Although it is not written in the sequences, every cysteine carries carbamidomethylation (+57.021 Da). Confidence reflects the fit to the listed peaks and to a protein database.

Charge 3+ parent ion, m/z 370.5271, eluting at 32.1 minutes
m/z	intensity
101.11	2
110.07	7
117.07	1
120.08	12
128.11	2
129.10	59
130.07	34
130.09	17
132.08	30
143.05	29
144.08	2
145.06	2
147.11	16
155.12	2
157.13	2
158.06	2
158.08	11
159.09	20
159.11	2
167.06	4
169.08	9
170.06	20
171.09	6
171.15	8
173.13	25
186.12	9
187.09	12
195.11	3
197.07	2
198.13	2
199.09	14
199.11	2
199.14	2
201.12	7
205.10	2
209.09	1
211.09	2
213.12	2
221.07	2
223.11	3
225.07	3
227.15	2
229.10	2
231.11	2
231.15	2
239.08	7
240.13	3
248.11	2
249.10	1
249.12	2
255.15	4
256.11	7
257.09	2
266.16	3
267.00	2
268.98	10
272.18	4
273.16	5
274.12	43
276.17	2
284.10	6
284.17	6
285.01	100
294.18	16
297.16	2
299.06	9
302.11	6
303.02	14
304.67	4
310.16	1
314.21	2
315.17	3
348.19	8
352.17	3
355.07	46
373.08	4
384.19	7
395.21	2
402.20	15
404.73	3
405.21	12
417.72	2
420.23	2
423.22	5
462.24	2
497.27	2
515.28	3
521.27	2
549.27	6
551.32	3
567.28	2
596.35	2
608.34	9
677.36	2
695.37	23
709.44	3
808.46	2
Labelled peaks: 101.11 imm. K, 120.08 imm. F, 129.10 y1-18, 130.09 y1-17, 147.11 y1, 159.09 imm. W, 273.16 int SGK, 274.12 a2, 276.17 y2-18, 284.10 b2-18, 294.18 y2, 297.16 int GKE-18, 302.11 b2, 304.67 y5^2+, 315.17 int GKE, 348.19 y6^2+, 402.20 int SGKE, 404.73 y7^2+, 405.21 y3-18, 423.22 y3, 462.24 int GKEF, 551.32 y4, 608.34 y5, 677.36 y6-18, 695.37 y6, 808.46 y7
Top candidate: DWLSGKEFK [0.99]
Modifications: none
Molecular formula: C52H76N12O15
Monoisotopic mass: 1108.5553 Da
Bond coverage: 7 of 8
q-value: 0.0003
Neutral mass: 1108.559 Da
Residues the ladder does not order: D1-W2

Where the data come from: Material from Equus caballus was analysed. Protease: trypsin. Spectrometer: Q Exactive.